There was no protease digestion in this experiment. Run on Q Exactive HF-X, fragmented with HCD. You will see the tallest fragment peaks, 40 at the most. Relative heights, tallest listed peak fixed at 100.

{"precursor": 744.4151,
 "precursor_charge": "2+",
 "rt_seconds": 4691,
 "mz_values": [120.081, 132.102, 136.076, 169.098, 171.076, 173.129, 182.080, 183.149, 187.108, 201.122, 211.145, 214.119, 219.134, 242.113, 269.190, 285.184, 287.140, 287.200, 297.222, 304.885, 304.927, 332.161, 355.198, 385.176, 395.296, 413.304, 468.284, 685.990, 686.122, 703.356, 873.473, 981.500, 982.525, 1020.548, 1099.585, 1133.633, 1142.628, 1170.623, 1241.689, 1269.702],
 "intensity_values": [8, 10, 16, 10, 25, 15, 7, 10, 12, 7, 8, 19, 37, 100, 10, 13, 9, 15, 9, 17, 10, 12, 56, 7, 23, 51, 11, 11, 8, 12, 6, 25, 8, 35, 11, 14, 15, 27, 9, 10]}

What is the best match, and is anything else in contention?
(+42.01)-AGALIFERAQAVSL
Certainty: confident, 99%

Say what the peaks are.
120.081  imm F
132.102  y_1
169.098  int(VS-H2O)
171.076  b_2
187.108  int(VS)
201.122  y_2-H2O
214.119  a_3
219.134  y_2
242.113  b_3
355.198  b_4
468.284  b_5
873.473  y_8
1020.548  y_9
1099.585  b_10
1133.633  y_10
1142.628  a_11
1170.623  b_11
1269.702  b_12

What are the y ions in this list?
y1, y2, y8, y9 and y10.